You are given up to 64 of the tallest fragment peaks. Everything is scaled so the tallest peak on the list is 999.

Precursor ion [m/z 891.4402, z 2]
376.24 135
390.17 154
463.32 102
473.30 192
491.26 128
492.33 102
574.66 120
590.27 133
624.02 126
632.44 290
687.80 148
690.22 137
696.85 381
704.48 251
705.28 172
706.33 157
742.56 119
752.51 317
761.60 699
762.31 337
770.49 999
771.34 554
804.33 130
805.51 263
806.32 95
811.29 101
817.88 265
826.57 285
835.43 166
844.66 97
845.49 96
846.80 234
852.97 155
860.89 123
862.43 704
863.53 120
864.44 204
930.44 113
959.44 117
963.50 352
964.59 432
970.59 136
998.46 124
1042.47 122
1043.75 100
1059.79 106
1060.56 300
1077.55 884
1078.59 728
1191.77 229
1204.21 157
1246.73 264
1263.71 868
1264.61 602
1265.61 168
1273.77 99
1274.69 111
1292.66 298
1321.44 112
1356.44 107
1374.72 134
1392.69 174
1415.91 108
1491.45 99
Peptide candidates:
* IEFEWNTGTNVDTKK, probability 90%
Modifications: none
Calculated monoisotopic mass: 1780.8632 Da
Backbone bonds with an ion: 10 of 14
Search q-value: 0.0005
Source protein: Apolipoprotein B-100 (APOB, P04114)
Residues: 1174-1188
Measured neutral mass: 1780.866 Da
Residues the ladder does not order: I1-E2, V11-D12, T13-K15
Annotation: 376.24 = y3 +TKK, 590.27 = y5 +VD, 704.48 = y6 +N, 805.51 = y7 +T, 862.43 = y8 +G, 963.50 = y9 +T, 1077.55 = y10 +N, 1263.71 = y11 +W, 632.44 = y11(2+), 1392.69 = y12 +E, 696.85 = y12(2+), 770.49 = y13(2+) +F, 390.17 = b3 +IEF, 1374.72 = y12-H2O, 761.60 = y13-H2O(2+), 959.44 = b8-H2O, 1274.69 = b11-NH3, 473.30 = y4-H2O or y9-H2O(2+), 491.26 = y4 or a4, 1060.56 = b9-H2O or y10-NH3, 806.32 = y7 isotope, 863.53 = y8 isotope, 1264.61 = y11 isotope

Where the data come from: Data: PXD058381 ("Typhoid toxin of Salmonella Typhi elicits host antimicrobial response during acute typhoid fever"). The sample comes from Homo sapiens. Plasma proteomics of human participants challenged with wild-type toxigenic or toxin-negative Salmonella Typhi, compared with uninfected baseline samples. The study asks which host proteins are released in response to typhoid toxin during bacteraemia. The sample: material: blood plasma, immunodepleted of 14 abundant proteins. The protease here was trypsin. Instrument: LTQ Orbitrap Elite, CID. MS2 resolution: low (0.5 m/z tolerance).